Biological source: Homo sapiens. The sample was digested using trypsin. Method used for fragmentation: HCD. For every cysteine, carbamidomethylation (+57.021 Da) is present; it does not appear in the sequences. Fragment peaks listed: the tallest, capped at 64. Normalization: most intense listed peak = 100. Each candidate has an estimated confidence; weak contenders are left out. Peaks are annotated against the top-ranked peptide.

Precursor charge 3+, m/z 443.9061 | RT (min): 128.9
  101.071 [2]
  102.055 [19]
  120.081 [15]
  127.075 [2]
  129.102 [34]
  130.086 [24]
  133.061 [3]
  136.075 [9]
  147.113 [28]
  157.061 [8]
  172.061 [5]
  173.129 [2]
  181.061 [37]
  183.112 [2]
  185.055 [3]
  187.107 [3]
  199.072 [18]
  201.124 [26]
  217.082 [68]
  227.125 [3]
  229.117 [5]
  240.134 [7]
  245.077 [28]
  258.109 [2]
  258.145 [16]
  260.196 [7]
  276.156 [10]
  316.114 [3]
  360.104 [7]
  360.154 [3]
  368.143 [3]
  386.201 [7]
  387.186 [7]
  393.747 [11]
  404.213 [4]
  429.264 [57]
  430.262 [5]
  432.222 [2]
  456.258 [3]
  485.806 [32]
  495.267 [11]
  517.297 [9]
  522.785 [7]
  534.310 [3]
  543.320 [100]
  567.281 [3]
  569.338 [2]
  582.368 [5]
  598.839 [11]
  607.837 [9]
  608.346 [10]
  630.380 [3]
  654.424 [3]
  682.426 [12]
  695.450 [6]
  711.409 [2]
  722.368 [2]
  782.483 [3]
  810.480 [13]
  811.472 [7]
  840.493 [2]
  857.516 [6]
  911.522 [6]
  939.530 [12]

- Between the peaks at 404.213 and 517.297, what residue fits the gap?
  The step is 113.084; leucine or isoleucine (L/I) has residue mass 113.084 and matches it.

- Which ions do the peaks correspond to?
  101.071 immonium Q
102.055 immonium E
129.102 y1-H2O
130.086 y1-NH3
147.113 y1
201.124 internal DI-CO
217.082 a2
229.117 internal DI
245.077 b2
258.109 internal QE
258.145 y2-H2O
276.156 y2
360.104 b3
386.201 y3-H2O
387.186 y3-NH3
393.747 y6++
404.213 y3
429.264 y7++
456.258 internal DIAR
485.806 y8++
517.297 y4
534.310 y9-H2O++
543.320 y9++
598.839 y10-H2O++
607.837 y10++
630.380 y5
840.493 y7-NH3
857.516 y7

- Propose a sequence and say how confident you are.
  1. DEDIARLLQEK (prob. 99%)